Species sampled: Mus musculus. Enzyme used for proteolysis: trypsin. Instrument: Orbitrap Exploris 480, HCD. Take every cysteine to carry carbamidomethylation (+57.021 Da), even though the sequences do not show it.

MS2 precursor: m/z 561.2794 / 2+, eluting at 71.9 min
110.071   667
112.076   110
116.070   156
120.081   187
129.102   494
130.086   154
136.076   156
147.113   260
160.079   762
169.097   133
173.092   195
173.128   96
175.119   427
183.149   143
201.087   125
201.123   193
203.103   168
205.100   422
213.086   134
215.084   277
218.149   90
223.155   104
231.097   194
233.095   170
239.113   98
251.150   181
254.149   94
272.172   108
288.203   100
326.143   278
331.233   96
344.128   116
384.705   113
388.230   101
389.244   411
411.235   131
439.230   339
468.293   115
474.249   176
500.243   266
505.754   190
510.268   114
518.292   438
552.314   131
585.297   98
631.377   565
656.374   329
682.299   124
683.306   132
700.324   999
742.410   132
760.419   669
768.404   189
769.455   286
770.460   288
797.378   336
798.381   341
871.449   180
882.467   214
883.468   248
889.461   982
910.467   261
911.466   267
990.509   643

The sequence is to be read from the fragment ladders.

The neutral mass of the precursor (m/z 561.2794, 2+) is 1120.544 Da.

y series, reading in from the C-terminus, initial value water plus a proton (19.018):
y1 175.119: +156.101 = R
y2 288.203: +113.084 = L/I
y4 518.292: +230.089 = possibly E + T, or M + V
y5 631.377: +113.085 = L/I
y6 760.419: +129.042 = E
y7 889.461: +129.042 = E
y8 990.509: +101.048 = T
From the end of the y ladder to the whole peptide (MH+): 131.04 = M

Reading, N- to C-terminus: MTEEL<gap 230.089>LR (unresolved stretches are given as masses). Each L may be isoleucine.

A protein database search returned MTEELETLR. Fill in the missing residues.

230.089: ET, 230.090 by calculation
Calculated mass 1120.543 Da; observed 1120.544 Da.

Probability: 0.99
Fragment ions: y1+ 175.119 | y2+ 288.203 | y4+ 518.292 | y5+ 631.377 | y6+ 760.419 | y7+ 889.461 | y8+ 990.509 | b2+ 233.095 | y6-H2O+ 742.410 | y7-H2O+ 871.449 | b2-H2O+ 215.084 | b3-H2O+ 344.128 | a2+ 205.100
Probable second peptide in the scan: AELRDDPIISTHLAK (3+), giving y1+ 147.113 | b2+ 201.087 | y2+ 218.149 | y3+ 331.233 | y4+ 468.293 | b5+ 585.297 | y6+ 656.374 | b6+ 700.324 | y7+ 769.455 | b7+ 797.378 | b8+ 910.467